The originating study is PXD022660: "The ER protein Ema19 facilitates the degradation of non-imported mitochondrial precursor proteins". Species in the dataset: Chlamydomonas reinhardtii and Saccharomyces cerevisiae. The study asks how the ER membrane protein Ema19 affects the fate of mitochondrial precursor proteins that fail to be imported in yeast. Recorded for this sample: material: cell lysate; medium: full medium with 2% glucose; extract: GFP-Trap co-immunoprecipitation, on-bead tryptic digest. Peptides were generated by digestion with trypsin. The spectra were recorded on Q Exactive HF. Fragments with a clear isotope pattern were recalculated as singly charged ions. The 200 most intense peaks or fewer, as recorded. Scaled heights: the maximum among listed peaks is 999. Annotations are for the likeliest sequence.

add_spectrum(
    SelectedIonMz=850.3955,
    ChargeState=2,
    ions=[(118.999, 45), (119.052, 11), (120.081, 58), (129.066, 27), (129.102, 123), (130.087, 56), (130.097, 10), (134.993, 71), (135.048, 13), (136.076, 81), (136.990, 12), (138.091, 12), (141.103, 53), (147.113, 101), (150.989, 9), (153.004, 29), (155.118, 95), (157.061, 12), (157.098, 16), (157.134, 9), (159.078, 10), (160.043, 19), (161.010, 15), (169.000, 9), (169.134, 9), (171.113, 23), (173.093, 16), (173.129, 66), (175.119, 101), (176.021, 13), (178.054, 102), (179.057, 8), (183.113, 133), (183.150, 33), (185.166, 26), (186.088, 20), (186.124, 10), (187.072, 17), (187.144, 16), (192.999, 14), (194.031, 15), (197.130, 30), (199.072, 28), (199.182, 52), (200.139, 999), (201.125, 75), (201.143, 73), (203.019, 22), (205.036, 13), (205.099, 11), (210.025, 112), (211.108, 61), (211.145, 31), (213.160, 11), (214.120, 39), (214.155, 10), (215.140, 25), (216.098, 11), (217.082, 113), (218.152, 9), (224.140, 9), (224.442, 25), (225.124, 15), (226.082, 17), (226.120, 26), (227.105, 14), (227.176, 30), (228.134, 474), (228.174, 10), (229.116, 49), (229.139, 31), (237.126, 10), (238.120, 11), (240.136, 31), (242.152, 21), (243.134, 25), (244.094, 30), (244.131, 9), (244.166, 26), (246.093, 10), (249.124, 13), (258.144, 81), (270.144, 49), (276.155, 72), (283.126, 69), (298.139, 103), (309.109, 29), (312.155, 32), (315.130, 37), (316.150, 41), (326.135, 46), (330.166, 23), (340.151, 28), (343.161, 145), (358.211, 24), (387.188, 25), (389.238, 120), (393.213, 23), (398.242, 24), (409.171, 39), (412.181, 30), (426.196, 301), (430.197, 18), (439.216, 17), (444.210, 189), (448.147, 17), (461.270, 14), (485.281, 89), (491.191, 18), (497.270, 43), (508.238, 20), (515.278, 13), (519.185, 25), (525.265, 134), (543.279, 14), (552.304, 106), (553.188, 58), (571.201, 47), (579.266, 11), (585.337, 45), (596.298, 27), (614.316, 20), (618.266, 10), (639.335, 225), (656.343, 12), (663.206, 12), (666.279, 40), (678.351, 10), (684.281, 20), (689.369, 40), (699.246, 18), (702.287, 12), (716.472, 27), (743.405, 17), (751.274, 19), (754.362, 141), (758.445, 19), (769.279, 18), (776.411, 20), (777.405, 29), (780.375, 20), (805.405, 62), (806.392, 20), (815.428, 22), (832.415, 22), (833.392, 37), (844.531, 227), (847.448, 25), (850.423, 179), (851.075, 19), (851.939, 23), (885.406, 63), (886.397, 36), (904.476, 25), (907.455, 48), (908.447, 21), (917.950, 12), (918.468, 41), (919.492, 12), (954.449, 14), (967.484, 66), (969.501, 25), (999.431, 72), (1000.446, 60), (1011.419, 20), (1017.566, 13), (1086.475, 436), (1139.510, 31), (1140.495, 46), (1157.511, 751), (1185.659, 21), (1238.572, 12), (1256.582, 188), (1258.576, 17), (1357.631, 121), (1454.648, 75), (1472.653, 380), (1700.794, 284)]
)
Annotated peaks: 129.102 y1-H2O; 130.087 y1-NH3; 136.076 immonium Y; 147.113 y1; 159.078 internal-AS; 171.113 internal-VA; 173.129 internal-TV-CO; 183.113 internal-TV-H2O; 199.072 internal-DT-H2O; 200.139 a2; 201.125 internal-TV; 201.143 a2 13C; 211.108 b2-NH3; 215.140 internal-LE-CO; 217.082 internal-DT; 225.124 internal-LE-H2O; 228.134 b2; 229.139 b2 13C; 243.134 internal-LE; 246.093 internal-NM; 258.144 y2-H2O; 276.155 y2; 298.139 internal-DTV-H2O; 312.155 internal-IDT-H2O; 316.150 internal-DTV; 326.135 b3-NH3; 330.166 internal-IDT; 343.161 b3; 387.188 internal-DTVA; 389.238 y3; 426.196 b4-H2O; 444.210 b4; 448.147 internal-SNMD; 525.265 b5-H2O; 543.279 b5; 552.304 y4; 579.266 y10++; 596.298 b6-H2O; 614.316 b6; 639.335 y5; 754.362 y6; 885.406 y7; 1086.475 y9; 1139.510 y10-H2O; 1140.495 y10-NH3; 1157.511 y10; 1238.572 y11-H2O; 1256.582 y11; 1357.631 y12; 1454.648 y13-H2O; 1472.653 y13
Putative IDs:
1. NIDTVASNMDSYLEK (99%)
PTMs: none
Elemental formula: C71H114N18O28S
Calculated mass: 1698.7771 Da
Protein: Midasin (MDN1, Q12019)
Position in protein: 3600-3614
Taxon: Saccharomyces cerevisiae